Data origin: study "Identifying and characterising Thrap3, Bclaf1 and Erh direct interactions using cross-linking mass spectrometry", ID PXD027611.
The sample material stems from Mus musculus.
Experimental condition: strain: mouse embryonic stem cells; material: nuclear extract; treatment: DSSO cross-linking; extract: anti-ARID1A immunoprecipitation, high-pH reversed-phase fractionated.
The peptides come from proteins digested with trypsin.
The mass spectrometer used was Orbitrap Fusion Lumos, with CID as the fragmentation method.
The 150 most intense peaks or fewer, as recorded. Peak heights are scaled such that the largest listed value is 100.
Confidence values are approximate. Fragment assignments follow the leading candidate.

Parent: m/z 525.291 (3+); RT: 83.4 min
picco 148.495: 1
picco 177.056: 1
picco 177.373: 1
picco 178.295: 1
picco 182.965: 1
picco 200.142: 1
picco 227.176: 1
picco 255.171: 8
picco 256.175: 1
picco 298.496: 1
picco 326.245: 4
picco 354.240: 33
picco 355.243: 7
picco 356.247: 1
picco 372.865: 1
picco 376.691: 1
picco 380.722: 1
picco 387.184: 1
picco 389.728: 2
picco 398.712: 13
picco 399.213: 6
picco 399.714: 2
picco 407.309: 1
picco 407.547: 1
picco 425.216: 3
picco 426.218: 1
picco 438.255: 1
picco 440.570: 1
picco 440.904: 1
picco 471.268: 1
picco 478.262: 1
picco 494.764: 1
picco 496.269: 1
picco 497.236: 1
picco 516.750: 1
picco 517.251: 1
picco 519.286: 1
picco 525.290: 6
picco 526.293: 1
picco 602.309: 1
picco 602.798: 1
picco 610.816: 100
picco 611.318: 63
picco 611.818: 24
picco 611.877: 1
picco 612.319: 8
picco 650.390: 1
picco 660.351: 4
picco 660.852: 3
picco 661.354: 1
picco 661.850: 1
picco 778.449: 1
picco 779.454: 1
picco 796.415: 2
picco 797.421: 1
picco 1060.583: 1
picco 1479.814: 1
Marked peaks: 471.268 -> y4+, 602.309 -> y5+ +M, 796.415 -> y7+ +PP, 398.712 -> y7++, 610.816 -> y11++, 407.547 -> y11+++, 660.351 -> y12++ +V, 440.570 -> y12+++, 478.262 -> y13+++ +L, 255.171 -> b2+ +(fo)-LL, 354.240 -> b3+ +V, 650.390 -> b6+ +PQA, 778.449 -> b7+ +Q, 227.176 -> a2+, 326.245 -> a3+, 519.286 -> p-H2O+++, 525.290 -> p+++, 425.216 -> internal-PQAQ, 256.175 -> b2+ M+1, 355.243 -> b3+ M+1, 356.247 -> b3+ M+2, 399.213 -> y7++ M+1, 399.714 -> y7++ M+2, 426.218 -> internal-PQAQ M+1, 440.904 -> y12+++ M+1, 611.318 -> y11++ M+1, 611.818 -> y11++ M+2, 612.319 -> y11++ M+3, 660.852 -> y12++ M+1, 661.354 -> y12++ M+2, 661.850 -> y12++ M+3, 779.454 -> b7+ M+1, 797.421 -> y7+ M+1
Best hit: (fo)-LLVPQAQPPMPAQR
Reliability: unlikely, 35%
Close rivals: something unlisted - likely, 65%